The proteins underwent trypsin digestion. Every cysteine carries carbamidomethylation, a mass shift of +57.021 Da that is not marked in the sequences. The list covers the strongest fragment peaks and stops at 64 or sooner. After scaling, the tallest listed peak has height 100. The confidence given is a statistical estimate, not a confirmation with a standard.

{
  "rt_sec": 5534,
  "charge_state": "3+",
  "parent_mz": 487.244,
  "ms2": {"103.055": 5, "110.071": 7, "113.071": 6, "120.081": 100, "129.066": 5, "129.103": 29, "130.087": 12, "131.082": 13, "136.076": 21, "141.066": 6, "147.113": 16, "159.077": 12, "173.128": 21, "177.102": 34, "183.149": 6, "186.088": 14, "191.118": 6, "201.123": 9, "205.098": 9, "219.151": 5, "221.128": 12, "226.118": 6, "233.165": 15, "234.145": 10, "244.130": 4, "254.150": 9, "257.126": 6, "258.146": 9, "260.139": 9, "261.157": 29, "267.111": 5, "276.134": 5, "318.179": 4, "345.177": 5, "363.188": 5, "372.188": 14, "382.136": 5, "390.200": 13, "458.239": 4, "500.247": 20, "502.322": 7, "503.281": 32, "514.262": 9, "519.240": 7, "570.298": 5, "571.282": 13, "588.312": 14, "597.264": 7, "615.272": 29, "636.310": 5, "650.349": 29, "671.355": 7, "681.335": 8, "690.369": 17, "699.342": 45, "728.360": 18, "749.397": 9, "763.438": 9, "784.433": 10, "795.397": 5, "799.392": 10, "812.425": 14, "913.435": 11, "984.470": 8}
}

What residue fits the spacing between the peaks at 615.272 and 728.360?
The gap amounts to 113.088; the matching residue is leucine or isoleucine (L/I) at residue mass 113.084.

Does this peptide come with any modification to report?
Yep: deamidation on N10.

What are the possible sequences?
ASLGFANALN(+0.98)HESK
Assignment confidence: 0.99

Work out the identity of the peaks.
110.071 imm. H
120.081 imm. F
129.103 y1-H2O
130.087 y1-NH3
131.082 a2
141.066 b2-H2O
147.113 y1
159.077 b2
234.145 y2
254.150 b3-H2O
257.126 internal ANA
258.146 internal SLG
276.134 internal GFA
318.179 internal LGF
345.177 y3-H2O
363.188 y3
382.136 internal N(+0.98)HE
458.239 b5-H2O
500.247 y4
597.264 y5-H2O
615.272 y5
728.360 y6
799.392 y7
913.435 y8
984.470 y9